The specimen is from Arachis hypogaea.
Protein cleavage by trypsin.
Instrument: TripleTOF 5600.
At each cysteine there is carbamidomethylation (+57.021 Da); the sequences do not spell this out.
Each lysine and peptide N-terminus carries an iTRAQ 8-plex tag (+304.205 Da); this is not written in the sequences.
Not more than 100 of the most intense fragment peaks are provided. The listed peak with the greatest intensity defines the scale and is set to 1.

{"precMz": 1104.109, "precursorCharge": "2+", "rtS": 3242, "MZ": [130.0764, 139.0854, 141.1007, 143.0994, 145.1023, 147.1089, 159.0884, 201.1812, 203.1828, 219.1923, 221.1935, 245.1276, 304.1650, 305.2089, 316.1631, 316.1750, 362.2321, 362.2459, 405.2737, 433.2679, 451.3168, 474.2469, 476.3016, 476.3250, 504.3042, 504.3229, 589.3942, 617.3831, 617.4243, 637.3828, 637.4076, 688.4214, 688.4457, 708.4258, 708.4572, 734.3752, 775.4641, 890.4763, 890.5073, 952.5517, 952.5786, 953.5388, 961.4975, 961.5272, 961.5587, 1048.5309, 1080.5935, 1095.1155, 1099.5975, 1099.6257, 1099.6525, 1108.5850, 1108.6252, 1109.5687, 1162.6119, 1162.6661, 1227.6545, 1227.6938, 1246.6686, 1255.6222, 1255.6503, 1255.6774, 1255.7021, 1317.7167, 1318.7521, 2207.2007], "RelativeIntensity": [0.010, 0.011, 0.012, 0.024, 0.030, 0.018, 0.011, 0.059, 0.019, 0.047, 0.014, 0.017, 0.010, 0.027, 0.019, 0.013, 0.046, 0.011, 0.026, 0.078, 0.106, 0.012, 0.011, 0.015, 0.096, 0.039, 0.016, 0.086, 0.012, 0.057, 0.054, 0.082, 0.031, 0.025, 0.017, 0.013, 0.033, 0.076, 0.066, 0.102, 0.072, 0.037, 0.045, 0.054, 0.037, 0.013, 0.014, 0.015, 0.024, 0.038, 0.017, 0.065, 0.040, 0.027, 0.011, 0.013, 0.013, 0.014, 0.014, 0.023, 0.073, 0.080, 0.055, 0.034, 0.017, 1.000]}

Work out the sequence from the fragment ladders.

The neutral mass of the precursor (m/z 1104.109, 2+) is 2206.203 Da.

Starting from water plus a proton (19.018), the y series reads from the C-terminus:
y1 451.3168: +432.2990 = K(+304.21)
y2 637.4076: +186.0908 = W
y3 708.4258: +71.0182 = A
y5 952.5517: +244.1259 = a mass that would fit F + P, or L/I + M
y6 1099.6257: +147.0740 = F
y8 1317.7167: +218.0910 = a mass that would fit A + F, or A + M(+15.99), or M + S
Remainder from the last y ion to MH+: 889.49 = unidentified residues

b series, N-terminal residue first, counted from a proton (1.007):
b1 362.2321: +361.2248 = G with the terminal +304.21
b2 433.2679: +71.0358 = A
b3 504.3042: +71.0363 = A
b4 617.3831: +113.0789 = L/I
b5 688.4214: +71.0383 = A
b6 775.4641: +87.0427 = S
b7 890.4763: +115.0122 = D
b8 961.5272: +71.0509 = A
b9 1108.5850: +147.0578 = F
b10 1255.6503: +147.0653 = F

That gives GAALASDAFF(244.1259 Da)AWK; these steps do not settle the rest. L = Leu or Ile.

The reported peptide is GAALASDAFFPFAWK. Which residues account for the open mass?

244.1259 Da is PF, whose residues add up to 244.121.
Total: 2206.204 Da calculated, 2206.203 Da from the precursor.

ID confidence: near certain
What each peak is:
- 159.09: Imm-W
- 305.21: whole tag
- 316.16: internal PFA
- 362.23: b1
- 405.27: a2
- 433.27: b2
- 451.32: y1
- 476.30: a3
- 504.30: b3
- 589.39: a4
- 617.38: b4
- 637.41: y2
- 688.42: b5
- 708.43: y3
- 775.46: b6
- 890.48: b7
- 952.55: y5
- 961.53: b8
- 1080.59: a9
- 1095.12: parent-H2O++
- 1099.63: y6
- 1108.59: b9
- 1227.65: a10
- 1246.67: y7
- 1255.65: b10
- 1317.72: y8
- 2207.20: parent